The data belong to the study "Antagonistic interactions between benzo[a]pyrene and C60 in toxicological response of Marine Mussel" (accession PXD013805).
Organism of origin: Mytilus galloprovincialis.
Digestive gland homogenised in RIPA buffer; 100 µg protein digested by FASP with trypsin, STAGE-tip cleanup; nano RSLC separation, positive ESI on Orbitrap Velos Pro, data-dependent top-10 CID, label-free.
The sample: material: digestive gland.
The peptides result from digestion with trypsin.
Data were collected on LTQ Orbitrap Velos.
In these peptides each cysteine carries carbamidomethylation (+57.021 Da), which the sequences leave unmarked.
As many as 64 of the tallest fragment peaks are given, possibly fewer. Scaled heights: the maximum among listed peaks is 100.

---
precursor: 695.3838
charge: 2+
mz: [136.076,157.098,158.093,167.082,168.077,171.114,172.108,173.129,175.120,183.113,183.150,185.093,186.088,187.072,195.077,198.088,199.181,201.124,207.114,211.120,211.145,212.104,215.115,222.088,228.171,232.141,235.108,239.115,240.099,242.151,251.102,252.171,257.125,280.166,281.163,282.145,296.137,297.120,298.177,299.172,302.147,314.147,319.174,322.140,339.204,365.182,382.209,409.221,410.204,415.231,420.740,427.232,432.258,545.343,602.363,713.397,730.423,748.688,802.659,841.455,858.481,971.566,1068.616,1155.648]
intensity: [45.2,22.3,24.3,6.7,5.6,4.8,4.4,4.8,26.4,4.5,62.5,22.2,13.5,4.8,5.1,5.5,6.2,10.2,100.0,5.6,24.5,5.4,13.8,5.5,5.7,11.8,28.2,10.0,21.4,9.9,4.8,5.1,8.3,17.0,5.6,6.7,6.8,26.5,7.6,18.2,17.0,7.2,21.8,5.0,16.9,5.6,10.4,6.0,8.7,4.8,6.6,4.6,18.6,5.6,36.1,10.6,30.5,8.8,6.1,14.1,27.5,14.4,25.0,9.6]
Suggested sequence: AYSPLQQGLLSGR
Match probability: 0.99
PTMs: none; Chemical formula: C61H100N18O19; Calculated monoisotopic mass: 1388.7412 Da; Error: +8.5 ppm; Bond coverage: 11 of 12; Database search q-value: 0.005; Protein match: NADP-dependent oxidoreductase domain-containing protein (MGAL_10B014845, A0A8B6GIM7); Position in protein: 27-39; Precursor neutral mass: 1388.753 Da; Peptide ends: one end was not made by the enzyme; Stretches of unproven order: A1-Y2
Fragment matches:
136.076	immonium Y
157.098	int. SP-CO
158.093	y1-NH3
167.082	int. SP-H2O
171.114	int. GL
173.129	int. LS-CO
175.120	y1
183.113	int. LS-H2O
183.150	int. PL-CO
185.093	int. SP
186.088	int. QG
201.124	int. LS
207.114	a2
211.145	int. PL
215.115	y2-NH3
232.141	y2
235.108	b2
242.151	int. LQ
251.102	int. YS
257.125	int. QQ
280.166	int. SPL-H2O
298.177	int. SPL
299.172	int. QGL
302.147	y3-NH3
314.147	int. QQG
319.174	y3
322.140	b3
339.204	int. PLQ
415.231	y4-NH3
420.740	y8-H2O++
427.232	int. LQQG
432.258	y4
545.343	y5
602.363	y6
713.397	y7-NH3
730.423	y7
841.455	y8-NH3
858.481	y8
971.566	y9
1068.616	y10
1155.648	y11